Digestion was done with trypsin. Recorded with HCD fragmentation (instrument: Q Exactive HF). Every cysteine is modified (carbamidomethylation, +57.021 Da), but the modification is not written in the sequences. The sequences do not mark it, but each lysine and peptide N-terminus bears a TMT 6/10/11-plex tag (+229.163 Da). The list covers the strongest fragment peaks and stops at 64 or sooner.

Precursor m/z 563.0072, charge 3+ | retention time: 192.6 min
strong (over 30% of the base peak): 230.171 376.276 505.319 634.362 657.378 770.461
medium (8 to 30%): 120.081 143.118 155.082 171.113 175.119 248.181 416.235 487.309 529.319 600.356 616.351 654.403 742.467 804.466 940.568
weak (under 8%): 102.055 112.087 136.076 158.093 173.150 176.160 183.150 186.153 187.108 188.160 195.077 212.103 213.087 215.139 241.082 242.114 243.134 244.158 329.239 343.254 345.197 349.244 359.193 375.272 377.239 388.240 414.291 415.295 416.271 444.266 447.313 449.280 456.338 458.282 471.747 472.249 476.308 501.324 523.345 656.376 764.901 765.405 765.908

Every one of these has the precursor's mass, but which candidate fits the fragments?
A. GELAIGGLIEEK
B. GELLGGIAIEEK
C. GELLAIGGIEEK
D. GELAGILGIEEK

GELAGILGIEEK, labeled D.

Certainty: confident, 99%
Ions assigned:
mz,ion
376.276,y1
505.319,y2
634.362,y3
804.466,y5
416.235,b2
529.319,b3
600.356,b4
657.378,b5
770.461,b6
940.568,b8
487.309,y2-H2O
244.158,y2-H2O 2+
616.351,y3-H2O
388.240,a2
501.324,a3
742.467,a6
143.118,internal GI-CO
171.113,internal GI
215.139,internal EL-CO
243.134,internal EL
102.055,imm(E)
230.171,tag ion